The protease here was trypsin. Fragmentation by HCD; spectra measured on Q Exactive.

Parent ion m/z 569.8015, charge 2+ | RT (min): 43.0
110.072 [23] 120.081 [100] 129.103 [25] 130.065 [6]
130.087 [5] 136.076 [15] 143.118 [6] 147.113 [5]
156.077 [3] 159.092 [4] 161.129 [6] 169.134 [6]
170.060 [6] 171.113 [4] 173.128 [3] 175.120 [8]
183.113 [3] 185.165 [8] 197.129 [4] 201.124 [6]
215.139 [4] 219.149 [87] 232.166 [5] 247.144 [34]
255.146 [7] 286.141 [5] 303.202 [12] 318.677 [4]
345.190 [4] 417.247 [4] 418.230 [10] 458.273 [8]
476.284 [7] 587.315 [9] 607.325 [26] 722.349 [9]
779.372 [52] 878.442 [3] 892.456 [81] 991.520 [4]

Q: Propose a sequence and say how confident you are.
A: FVLGDMTVTR (prob. 99%)

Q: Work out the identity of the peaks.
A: 175.120 (y1) | 476.284 (y4) | 607.325 (y5) | 722.349 (y6) | 779.372 (y7) | 892.456 (y8) | 991.520 (y9) | 247.144 (b2) | 417.247 (b4) | 458.273 (y4-H2O) | 219.149 (a2) | 143.118 (internal-LG-CO) | 171.113 (internal-LG) | 173.128 (internal-TV-CO) | 183.113 (internal-TV-H2O) | 201.124 (internal-TV) | 286.141 (internal-LGD) | 120.081 (imm F)

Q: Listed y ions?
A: y1, y4, y5, y6, y7, y8 and y9.

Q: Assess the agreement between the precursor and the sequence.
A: +2.8 ppm, based on a calculated m/z of 569.7999.